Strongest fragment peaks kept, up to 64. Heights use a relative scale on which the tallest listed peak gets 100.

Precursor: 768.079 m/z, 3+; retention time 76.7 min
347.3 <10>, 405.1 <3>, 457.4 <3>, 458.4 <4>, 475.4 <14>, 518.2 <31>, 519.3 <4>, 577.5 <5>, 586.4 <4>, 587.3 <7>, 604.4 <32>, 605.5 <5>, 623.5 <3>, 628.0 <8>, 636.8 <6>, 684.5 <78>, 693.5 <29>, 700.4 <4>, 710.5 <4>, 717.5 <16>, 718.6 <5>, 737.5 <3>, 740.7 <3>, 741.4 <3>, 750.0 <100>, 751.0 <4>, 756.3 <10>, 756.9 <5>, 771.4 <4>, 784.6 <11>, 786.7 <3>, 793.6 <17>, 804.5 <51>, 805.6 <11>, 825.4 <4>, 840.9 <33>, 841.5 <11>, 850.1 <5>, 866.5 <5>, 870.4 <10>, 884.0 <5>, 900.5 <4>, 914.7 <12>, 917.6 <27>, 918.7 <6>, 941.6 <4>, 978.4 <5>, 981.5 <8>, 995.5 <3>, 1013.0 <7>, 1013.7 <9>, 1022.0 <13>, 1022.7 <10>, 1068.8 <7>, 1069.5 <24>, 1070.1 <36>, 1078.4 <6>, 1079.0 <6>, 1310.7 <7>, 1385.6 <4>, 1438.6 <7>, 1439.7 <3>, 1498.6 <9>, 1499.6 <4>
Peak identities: {"347.3": "y3", "405.1": "b3", "457.4": "y4-H2O", "475.4": "y4", "518.2": "b4", "519.3": "b4 M+1", "604.4": "y5", "605.5": "y5 M+1", "628.0": "b12-H2O++", "636.8": "b12++", "684.5": "b13-H2O++", "693.5": "b13++", "700.4": "y6-NH3", "717.5": "y6", "718.6": "y6 M+1", "750.0": "b14++", "771.4": "b7", "784.6": "b15-H2O++", "793.6": "b15++", "804.5": "y7", "805.6": "y7 M+1", "840.9": "b16-H2O++", "850.1": "b16++", "870.4": "b8", "884.0": "y17-H2O++", "914.7": "b17++", "917.6": "y8", "918.7": "y8 M+1", "941.6": "b9", "1022.0": "b19++"}
Candidate: M[+15.9949]QEIPGVVATETLISLEQSIK (near certain, 99%)
Calculated mass: 2301.2138 Da | Explained intensity: 70% | Residues whose order the peaks leave open: M1-E3, P5-V7, T10-T12, I20-K21

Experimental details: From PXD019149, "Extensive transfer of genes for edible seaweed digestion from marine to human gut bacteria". Taxon: Bacteroides thetaiotaomicron. The sample: strain: 3731. For digestion, trypsin was used. Spectra were recorded on LTQ Orbitrap Classic using CID fragmentation. Fragment m/z values are accurate only to about 0.5.